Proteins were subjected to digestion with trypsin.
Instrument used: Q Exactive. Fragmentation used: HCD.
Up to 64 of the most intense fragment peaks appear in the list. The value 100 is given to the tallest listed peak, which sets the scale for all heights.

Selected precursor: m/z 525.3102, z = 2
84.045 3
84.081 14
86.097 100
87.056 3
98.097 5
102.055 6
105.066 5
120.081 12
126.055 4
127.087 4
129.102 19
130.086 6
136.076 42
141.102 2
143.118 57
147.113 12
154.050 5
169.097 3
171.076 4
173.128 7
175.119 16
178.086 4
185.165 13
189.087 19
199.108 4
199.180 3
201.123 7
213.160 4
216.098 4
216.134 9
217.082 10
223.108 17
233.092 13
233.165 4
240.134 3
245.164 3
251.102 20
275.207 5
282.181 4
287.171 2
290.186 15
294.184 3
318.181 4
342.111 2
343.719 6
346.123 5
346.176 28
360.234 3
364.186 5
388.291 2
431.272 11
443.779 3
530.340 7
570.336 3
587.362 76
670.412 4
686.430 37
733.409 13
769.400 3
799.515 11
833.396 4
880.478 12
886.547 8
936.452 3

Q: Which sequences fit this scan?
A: YSLVGVAK(cam)R [probable]

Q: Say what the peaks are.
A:
- immonium L/I, 86.097
- immonium Y, 136.076
- int SL-CO, 173.128
- y1+, 175.119
- int LV-CO, 185.165
- int SL, 201.123
- int LV, 213.160
- a2+, 223.108
- b2-H2O+, 233.092
- b2+, 251.102
- y5++, 294.184
- y6++, 343.719
- b3-H2O+, 346.176
- y2+, 360.234
- b3+, 364.186
- y3+, 431.272
- y8++, 443.779
- y4+, 530.340
- y5-NH3+, 570.336
- y5+, 587.362
- y6+, 686.430
- y7+, 799.515
- y8+, 886.547

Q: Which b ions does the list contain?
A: b2 and b3.

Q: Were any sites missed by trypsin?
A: There are none.

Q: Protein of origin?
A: Phosphoglycerate kinase (pgk, B5Y8I0, Coprothermobacter proteolyticus), residues 72 to 80.

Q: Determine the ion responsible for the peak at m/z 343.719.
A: Ion: y6++. m/z: 343.719. Corresponds to the last 6 residues (VGVAKR), charge 2+.